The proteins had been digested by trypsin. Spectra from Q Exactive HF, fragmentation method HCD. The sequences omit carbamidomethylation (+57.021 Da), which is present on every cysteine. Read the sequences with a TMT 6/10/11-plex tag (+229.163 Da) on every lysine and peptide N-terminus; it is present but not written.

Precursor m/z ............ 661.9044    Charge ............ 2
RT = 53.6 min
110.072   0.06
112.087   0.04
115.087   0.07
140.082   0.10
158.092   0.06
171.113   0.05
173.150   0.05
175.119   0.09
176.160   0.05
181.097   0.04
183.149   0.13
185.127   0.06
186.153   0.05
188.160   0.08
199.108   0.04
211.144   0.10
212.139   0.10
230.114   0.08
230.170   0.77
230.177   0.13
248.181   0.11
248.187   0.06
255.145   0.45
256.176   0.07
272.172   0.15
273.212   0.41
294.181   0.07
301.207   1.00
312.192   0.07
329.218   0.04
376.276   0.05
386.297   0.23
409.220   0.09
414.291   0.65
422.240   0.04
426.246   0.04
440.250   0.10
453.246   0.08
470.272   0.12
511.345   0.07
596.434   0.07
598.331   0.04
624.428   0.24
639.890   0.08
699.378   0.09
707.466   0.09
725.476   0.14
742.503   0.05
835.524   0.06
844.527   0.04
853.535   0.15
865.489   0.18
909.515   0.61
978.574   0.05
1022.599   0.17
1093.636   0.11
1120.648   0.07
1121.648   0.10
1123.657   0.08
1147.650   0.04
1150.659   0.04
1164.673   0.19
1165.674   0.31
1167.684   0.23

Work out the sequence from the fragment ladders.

At charge 2+, a precursor m/z of 661.9044 gives a neutral mass of 1321.794 Da.

Reading the y ions from the C-terminus, with water plus a proton (19.018) as the start:
y1 175.119: +156.101 = R
y2 272.172: +97.053 = P
y4 470.272: +198.100 = tentatively P + T, order unknown
y5 598.331: +128.059 = Q
y6 699.378: +101.047 = T
y8 909.515: +210.137 = tentatively L/I + P, order unknown
y9 1022.599: +113.084 = L/I
Remainder from the last y ion to MH+: 300.20 = A with the terminal +229.16

For the b series, read from the N-terminus and start from a proton (1.007):
b1 301.207: +300.200 = A with the terminal +229.16
b2 414.291: +113.084 = L/I
b3 511.345: +97.054 = P
b4 624.428: +113.083 = L/I
b5 725.476: +101.048 = T
b6 853.535: +128.059 = Q

Result: ALPLTQ(198.100 Da)PR, incomplete where a mass is shown. I and L are not distinguished.

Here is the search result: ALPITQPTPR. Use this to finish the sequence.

198.100 = PT (calculated 198.100)
Its calculated mass is 1321.792 Da, and the precursor gives 1321.794.

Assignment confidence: confident, 99%
Annotated peaks: 112.087 immonium R-NH3 | 158.092 y1-NH3 | 171.113 int PT-CO | 175.119 y1 | 181.097 int PT-H2O | 183.149 int LP-CO | 199.108 int PT | 211.144 int LP | 230.114 int TQ | 230.170 tag ion | 255.145 y2-NH3 | 272.172 y2 | 273.212 a1 | 294.181 int PIT-H2O | 301.207 b1 | 312.192 int PIT | 386.297 a2 | 414.291 b2 | 440.250 int PITQ | 453.246 y4-NH3 | 470.272 y4 | 511.345 b3 | 596.434 a4 | 598.331 y5 | 624.428 b4 | 699.378 y6 | 707.466 b5-H2O | 725.476 b5 | 835.524 b6-H2O | 853.535 b6 | 909.515 y8 | 1022.599 y9